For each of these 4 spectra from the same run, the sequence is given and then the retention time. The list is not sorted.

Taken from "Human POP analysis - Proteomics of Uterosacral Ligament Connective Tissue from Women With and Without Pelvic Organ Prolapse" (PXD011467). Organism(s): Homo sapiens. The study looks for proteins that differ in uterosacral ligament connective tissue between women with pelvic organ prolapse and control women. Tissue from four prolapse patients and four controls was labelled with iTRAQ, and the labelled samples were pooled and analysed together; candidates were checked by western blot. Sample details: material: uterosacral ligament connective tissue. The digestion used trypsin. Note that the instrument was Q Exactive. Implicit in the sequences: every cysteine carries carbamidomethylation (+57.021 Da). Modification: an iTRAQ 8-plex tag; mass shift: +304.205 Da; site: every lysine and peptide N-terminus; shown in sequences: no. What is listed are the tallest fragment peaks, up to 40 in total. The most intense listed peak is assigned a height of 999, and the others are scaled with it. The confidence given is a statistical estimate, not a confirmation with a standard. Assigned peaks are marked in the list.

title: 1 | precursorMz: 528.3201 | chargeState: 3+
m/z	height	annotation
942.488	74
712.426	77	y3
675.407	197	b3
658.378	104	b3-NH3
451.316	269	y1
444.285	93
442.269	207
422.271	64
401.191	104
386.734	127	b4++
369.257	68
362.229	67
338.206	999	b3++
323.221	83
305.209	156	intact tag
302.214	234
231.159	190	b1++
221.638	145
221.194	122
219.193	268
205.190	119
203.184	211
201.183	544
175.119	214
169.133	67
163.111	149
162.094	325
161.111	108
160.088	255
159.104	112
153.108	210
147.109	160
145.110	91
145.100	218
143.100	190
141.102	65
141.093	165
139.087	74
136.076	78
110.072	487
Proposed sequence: RVDPVNFK
Est. probability: 98%
Elution time: 33.8 minutes

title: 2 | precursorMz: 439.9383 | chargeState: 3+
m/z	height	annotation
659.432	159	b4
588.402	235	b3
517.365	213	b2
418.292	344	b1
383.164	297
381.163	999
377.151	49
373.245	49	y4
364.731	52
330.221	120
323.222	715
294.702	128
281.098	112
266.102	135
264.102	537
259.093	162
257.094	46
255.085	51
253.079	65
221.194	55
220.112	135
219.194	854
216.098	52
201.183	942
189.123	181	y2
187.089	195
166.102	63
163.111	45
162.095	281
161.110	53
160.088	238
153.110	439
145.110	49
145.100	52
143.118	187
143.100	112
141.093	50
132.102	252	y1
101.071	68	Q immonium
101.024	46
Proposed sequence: LVAASQAALGL
Est. probability: 99%
Elution time: 88.7 minutes

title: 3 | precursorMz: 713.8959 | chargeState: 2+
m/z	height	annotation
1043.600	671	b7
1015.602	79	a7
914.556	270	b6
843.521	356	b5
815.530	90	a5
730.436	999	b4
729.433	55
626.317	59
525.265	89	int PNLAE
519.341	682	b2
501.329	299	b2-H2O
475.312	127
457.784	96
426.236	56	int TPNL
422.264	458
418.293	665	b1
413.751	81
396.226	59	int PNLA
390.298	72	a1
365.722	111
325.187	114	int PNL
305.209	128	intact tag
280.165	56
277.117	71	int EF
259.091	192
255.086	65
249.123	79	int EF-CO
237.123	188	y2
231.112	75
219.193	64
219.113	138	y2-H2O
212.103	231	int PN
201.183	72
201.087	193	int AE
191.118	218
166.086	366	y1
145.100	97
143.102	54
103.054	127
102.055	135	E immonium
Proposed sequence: ITPNLAEFAF
Est. probability: 99%
Elution time: 94.7 minutes

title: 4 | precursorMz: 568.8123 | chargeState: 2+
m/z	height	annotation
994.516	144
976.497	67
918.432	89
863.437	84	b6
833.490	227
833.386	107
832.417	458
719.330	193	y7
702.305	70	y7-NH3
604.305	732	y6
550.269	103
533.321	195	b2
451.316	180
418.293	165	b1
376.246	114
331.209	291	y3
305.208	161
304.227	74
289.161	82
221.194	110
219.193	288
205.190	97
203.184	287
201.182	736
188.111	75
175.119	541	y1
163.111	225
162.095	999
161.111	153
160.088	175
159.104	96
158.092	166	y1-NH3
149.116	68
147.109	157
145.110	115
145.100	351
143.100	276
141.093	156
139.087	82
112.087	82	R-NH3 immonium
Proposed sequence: LDGSEGVR
Est. probability: 98%
Elution time: 20.1 minutes